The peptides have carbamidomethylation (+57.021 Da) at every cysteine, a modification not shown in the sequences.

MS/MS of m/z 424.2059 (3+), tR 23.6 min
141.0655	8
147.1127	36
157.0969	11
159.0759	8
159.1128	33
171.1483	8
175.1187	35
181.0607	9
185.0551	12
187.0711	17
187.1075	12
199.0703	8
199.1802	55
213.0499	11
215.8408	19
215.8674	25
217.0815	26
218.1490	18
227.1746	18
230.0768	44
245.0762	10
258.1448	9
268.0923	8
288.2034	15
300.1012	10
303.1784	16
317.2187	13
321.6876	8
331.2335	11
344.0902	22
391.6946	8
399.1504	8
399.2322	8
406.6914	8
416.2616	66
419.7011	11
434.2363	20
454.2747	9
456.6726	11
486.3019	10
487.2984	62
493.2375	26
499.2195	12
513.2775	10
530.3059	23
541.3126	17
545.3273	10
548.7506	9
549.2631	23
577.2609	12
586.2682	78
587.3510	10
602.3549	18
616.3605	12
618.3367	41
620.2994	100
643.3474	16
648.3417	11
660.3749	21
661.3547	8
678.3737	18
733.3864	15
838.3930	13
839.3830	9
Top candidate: VGEFCHSHGIK - 0.99
Mods: only the fixed ones
Calculated mass: 1269.5924 Da
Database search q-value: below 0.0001
Protein's organism: Bos taurus
Peaks accounted for: 147.1127: y1, 317.2187: y3, 159.1128: y3^2, 454.2747: y4, 541.3126: y5, 678.3737: y6, 838.3930: y7, 419.7011: y7^2, 493.2375: y8^2, 586.2682: y10^2, 157.0969: b2, 548.7506: y9-18^2, 577.2609: y10-18^2, 258.1448: a3

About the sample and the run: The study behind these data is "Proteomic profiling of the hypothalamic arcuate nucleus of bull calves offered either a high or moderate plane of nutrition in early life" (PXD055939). The sample derives from Bos taurus. Protease used: trypsin. Spectra were recorded on Q Exactive HF using HCD fragmentation.